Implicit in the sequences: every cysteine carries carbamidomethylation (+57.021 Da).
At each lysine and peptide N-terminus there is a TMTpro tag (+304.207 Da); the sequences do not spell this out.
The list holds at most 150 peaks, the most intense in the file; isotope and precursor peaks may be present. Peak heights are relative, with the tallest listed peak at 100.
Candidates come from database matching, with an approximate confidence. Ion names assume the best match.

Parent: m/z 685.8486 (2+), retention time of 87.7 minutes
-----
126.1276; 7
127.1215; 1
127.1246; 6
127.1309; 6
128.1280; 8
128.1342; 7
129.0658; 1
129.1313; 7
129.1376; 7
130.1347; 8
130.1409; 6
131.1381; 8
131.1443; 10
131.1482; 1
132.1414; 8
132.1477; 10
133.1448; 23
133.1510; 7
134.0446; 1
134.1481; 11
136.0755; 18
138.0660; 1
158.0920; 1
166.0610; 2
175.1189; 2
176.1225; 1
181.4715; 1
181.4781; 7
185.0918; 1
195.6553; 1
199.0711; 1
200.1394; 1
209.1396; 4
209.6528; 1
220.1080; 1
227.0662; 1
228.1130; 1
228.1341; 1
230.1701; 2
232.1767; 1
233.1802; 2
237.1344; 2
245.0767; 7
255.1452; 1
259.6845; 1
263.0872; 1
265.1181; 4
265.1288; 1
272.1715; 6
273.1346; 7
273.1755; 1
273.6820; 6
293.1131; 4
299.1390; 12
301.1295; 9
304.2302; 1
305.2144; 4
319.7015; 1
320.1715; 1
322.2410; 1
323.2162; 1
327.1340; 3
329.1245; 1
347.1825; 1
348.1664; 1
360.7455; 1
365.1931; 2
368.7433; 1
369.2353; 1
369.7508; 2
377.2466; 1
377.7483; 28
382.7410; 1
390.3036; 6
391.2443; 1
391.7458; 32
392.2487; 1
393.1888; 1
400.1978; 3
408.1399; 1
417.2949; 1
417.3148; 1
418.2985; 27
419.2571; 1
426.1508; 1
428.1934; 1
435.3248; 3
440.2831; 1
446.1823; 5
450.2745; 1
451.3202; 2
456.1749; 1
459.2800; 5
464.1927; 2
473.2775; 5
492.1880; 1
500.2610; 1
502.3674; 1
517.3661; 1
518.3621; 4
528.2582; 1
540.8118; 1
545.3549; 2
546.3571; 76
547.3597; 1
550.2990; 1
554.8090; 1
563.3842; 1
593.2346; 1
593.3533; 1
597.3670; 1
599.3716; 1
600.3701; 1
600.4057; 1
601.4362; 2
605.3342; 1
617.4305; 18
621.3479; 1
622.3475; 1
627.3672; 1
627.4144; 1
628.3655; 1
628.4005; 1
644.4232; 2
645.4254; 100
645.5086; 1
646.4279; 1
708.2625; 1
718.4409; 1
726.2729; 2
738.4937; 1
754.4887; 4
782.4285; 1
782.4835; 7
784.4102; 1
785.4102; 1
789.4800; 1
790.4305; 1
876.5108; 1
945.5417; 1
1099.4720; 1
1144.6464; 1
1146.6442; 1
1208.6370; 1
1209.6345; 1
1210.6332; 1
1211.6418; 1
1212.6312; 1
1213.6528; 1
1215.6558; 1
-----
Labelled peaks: 645.4254 b(3) | 546.3571 b(2) | 391.7458 b(4)^2+ | 418.2985 b(1) | 133.1448 tag reporter | 136.0755 immonium Y | 617.4305 a(3) | 299.1390 internal YY-28 | 134.1481 tag reporter | 132.1477 tag reporter | 131.1443 tag reporter | 301.1295 internal HY | 132.1414 tag reporter | 131.1381 tag reporter | 130.1347 tag reporter | 128.1280 tag reporter | 782.4835 b(4) | 126.1276 tag reporter | 129.1313 tag reporter | 273.1346 internal HY-28 | 245.0767 y(2)-18 | 129.1376 tag reporter | 133.1510 tag reporter | 128.1342 tag reporter | 390.3036 a(1) | 130.1409 tag reporter | 127.1309 tag reporter | 127.1246 tag reporter | 473.2775 b(5)^2+ | 265.1181 internal YE-28 | 293.1131 internal YE | 305.2144 cleaved tag | 518.3621 a(2) | 754.4887 a(4) | 209.1396 internal VH-28 | 327.1340 internal YY | 400.1978 internal VHY | 726.2729 y(5) | 237.1344 internal VH | 365.1931 internal QVH | 464.1927 internal HYY | 263.0872 y(2) | 593.2346 internal HYYE | 426.1508 y(3) | 628.4005 b(3)-17 | 708.2625 y(5)-18 | 554.8090 b(6)^2+ | 547.3597 b(2) isotope | 945.5417 b(5) | 200.1394 internal QV-28 | 228.1341 internal QV | 456.1749 internal YYE | 382.7410 b(4)-18^2+ | 528.2582 internal QVHY | 392.2487 b(4)^2+ isotope | 408.1399 y(3)-18 | 646.4279 b(3) isotope | 627.4144 b(3)-18 | 131.1482 tag reporter | 127.1215 tag reporter
Call: IQVHYYED (98%)
Chemical formula: C57[13C]7H92N12[15N]2O19; Monoisotopic mass: 1369.6839 Da; Precursor mass error: -0.9 ppm; Explained intensity: 81%; Order not fixed by the main ion series: E7-D8

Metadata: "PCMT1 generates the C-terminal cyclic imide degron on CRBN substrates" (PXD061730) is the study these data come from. The study's record names Homo sapiens and Mus musculus. Conditions of this sample: run type: fraction series; material: hippocampus; tmt channels: wild type and Crbn knockout mice (4 each); fraction: 4. Proteins were subjected to digestion with trypsin. Run on Orbitrap Eclipse, fragmented with HCD.